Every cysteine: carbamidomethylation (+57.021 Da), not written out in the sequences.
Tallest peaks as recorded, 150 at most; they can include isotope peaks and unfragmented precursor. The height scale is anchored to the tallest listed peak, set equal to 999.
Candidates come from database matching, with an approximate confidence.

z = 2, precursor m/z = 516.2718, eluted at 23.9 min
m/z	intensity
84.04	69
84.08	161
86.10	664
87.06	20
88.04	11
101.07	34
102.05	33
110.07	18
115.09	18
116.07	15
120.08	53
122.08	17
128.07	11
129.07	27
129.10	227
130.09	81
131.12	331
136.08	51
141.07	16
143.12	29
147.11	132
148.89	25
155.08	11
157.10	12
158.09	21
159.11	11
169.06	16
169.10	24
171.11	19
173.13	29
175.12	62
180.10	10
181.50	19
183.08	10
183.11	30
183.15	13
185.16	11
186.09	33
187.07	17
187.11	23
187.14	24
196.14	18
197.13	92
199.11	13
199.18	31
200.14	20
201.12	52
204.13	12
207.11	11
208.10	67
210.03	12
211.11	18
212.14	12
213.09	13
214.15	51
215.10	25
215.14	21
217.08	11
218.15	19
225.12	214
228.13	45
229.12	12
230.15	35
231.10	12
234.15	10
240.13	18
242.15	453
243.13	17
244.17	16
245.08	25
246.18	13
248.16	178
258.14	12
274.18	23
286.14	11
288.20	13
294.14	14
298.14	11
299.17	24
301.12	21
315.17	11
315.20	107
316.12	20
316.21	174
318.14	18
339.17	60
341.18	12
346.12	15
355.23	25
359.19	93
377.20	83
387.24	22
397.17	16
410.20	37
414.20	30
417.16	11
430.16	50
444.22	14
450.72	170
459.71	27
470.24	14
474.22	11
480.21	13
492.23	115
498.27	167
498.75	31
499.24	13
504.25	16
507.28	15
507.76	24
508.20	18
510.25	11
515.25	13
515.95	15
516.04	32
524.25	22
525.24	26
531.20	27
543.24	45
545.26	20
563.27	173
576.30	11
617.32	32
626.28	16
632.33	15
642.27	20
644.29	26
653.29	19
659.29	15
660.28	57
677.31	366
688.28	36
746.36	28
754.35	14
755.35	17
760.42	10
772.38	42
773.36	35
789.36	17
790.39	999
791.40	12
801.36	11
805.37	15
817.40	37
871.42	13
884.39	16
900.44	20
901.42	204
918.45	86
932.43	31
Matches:
- LQLNADETK: 0.99
Molecular formula: C43H74N12O17
Monoisotopic mass: 1030.5295 Da
Precursor mass error: -0.4 ppm
Matched intensity: 64%
Bonds covered: 8 of 8
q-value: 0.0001
From protein: Condensation domain-containing protein (KIW84_062241, A0A9D4W5W9)
Position in protein: 240-248
Species: Pisum sativum
What each peak is: 790.39 y7, 86.10 immonium L/I, 242.15 b2, 677.31 y6, 129.10 y1-H2O, 225.12 b2-NH3, 901.42 y8-NH3, 248.16 y2, 563.27 y5, 450.72 y8-H2O 2+, 84.08 immonium K-NH3, 147.11 y1, 492.23 y4, 359.19 y3-H2O, 918.45 y8, 377.20 y3, 130.09 y1-NH3, 84.04 immonium E-H2O, 660.28 y6-NH3, 214.15 a2, 430.16 internal NADE, 228.13 internal LN, 772.38 y7-H2O, 773.36 y7-NH3, 230.15 y2-H2O, 101.07 immonium Q, 102.05 immonium E, 186.09 internal NA, 414.20 internal LNAD, 245.08 internal DE, 355.23 b3, 299.17 internal LNA, 507.76 p-NH3 2+, 158.09 internal NA-CO, 316.12 internal ADE, 545.26 y5-H2O, 200.14 internal LN-CO, 900.44 y8-H2O, 87.06 immonium N, 187.07 internal AD, 346.12 internal DET, 213.09 internal ET-H2O, 791.40 y7 M+1, 231.10 internal ET, 474.22 y4-H2O, 88.04 immonium D, 217.08 internal DE-CO, 417.16 internal ADET

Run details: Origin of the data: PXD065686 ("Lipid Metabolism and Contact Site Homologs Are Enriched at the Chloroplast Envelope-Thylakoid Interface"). Organism(s): Lathyrus oleraceus. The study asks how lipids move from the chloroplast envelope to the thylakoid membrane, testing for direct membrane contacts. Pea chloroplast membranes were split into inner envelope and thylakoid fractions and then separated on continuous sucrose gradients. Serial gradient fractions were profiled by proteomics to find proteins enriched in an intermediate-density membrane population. Recorded for this sample: material: chloroplast membrane fraction; extract: sucrose gradient membrane fraction, in-gel tryptic digest. Enzyme: trypsin. Instrument: Orbitrap Eclipse.